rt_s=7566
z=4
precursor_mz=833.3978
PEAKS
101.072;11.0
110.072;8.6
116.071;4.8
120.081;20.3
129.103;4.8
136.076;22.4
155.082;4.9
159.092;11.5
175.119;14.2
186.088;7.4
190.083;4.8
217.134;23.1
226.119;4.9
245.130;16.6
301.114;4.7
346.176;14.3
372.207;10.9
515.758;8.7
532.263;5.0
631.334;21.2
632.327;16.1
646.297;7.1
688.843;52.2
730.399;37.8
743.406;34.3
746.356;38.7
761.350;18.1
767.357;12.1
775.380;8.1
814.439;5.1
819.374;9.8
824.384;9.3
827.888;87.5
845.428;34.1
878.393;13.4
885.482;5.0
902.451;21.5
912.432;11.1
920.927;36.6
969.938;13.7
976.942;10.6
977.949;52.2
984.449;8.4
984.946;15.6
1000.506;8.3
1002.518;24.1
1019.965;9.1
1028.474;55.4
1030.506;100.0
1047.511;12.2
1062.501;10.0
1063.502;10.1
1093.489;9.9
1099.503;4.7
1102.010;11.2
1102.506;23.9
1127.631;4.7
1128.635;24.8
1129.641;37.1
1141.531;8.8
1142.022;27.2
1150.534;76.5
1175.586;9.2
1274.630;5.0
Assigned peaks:
y1 175.12
y13++ 688.84
y14++ 746.36
y15++ 827.89
y16++ 920.93
y17++ 977.95
y18++ 1028.47
y19++ 1102.01
y20++ 1150.53
y20+++ 767.36
b4 532.26
b5 631.33
b6 730.40
b7 845.43
b8 902.45
b9 1030.51
b9++ 515.76
b11 1274.63
y15-NH3++ 819.37
y18-NH3++ 1019.97
y19-NH3++ 1093.49
y20-H2O++ 1141.53
y20-NH3++ 1142.02
a9 1002.52
int(GQ) 186.09
int(PF-CO) 217.13
int(QP) 226.12
int(PF) 245.13
int(DGQ) 301.11
int(PFT) 346.18
int(PFTNW) 646.30
imm Q 101.07
imm F 120.08
imm Y 136.08
imm W 159.09
y19++ isotope 1102.51
Putative peptide: NFRNVVDGQPFTNWYDNGSNQVAFGRGNR selected as M+1
Posterior probability: 90%
Also possible: none
Calculated monoisotopic mass: 3328.5511 Da | Backbone bonds with an ion: 14 of 28 | Measured neutral mass: 3329.562 Da (M+1 peak)

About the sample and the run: Taxonomy: Homo sapiens. Sample conditions: material: stimulated saliva; extract: LysC and trypsin digest; method: nano-LC C18 reversed phase, Q Exactive HF, top12 DDA HCD. For these spectra the fragmentation method was HCD.